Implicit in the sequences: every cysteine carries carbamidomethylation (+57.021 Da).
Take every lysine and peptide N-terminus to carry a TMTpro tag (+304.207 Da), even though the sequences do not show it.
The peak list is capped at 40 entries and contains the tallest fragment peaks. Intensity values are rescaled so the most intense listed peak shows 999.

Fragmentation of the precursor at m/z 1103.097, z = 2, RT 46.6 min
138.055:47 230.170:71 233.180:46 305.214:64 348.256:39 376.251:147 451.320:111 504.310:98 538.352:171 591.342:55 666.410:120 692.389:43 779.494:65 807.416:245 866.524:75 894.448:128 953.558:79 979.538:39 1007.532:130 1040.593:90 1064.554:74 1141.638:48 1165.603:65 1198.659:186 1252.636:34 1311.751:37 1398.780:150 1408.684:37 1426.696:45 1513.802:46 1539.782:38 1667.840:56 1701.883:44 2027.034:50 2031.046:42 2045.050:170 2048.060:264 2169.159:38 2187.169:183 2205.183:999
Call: AQSTDSLGTSSSLQSK
Assignment confidence: very high, 99%
Elemental formula: C79[13C]14H159N21[15N]4O35
Organism: Rattus norvegicus
Identified fragments: 305.214 is intact tag, 348.256 is a1, 376.251 is b1, 451.320 is y1, 504.310 is b2, 538.352 is y2, 591.342 is b3, 666.410 is y3, 692.389 is b4, 779.494 is y4, 807.416 is b5, 866.524 is y5, 894.448 is b6, 953.558 is y6, 979.538 is a7, 1007.532 is b7, 1040.593 is y7, 1064.554 is b8, 1141.638 is y8, 1165.603 is b9, 1198.659 is y9, 1252.636 is b10, 1311.751 is y10, 1398.780 is y11, 1408.684 is b12-H2O, 1426.696 is b12, 1513.802 is y12, 1539.782 is b13, 1667.840 is b14, 1701.883 is y14, 2205.183 is prec

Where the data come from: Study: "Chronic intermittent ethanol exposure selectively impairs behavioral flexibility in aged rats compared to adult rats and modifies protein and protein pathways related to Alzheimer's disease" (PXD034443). Sample source (organism): Rattus norvegicus. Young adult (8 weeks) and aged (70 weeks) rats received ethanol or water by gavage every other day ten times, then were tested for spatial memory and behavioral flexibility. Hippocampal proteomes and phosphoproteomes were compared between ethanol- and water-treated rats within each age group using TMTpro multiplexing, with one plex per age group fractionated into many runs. Enzymatic digestion was performed using trypsin. Recorded on Q Exactive HF.